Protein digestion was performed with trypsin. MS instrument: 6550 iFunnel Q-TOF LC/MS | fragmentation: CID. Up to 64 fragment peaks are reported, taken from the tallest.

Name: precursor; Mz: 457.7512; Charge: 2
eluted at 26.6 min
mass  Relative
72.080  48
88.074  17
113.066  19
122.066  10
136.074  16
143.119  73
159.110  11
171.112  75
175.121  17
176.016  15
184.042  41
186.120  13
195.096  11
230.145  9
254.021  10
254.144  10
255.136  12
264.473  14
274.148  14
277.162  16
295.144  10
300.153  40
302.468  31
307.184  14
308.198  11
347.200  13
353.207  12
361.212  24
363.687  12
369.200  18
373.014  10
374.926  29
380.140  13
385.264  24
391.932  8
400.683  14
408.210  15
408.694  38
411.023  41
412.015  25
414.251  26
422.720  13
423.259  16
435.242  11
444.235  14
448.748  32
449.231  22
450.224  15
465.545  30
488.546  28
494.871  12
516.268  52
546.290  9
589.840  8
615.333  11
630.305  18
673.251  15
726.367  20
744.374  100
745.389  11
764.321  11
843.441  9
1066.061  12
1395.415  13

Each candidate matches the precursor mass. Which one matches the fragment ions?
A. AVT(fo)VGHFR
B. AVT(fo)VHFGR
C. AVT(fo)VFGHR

C fits best. Number of matched b and y ions: 7 for A, 7 for B and 9 for C.

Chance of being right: 90%
Annotation: 72.08: immonium V | 143.12: a2 | 171.11: b2 | 175.12: y1 | 300.15: b3 | 363.69: y6-H2O(2+) | 369.20: y3 | 449.23: prec-NH3(2+) | 516.27: y4 | 546.29: b5 | 615.33: y5 | 726.37: y6-H2O | 744.37: y6 | 843.44: y7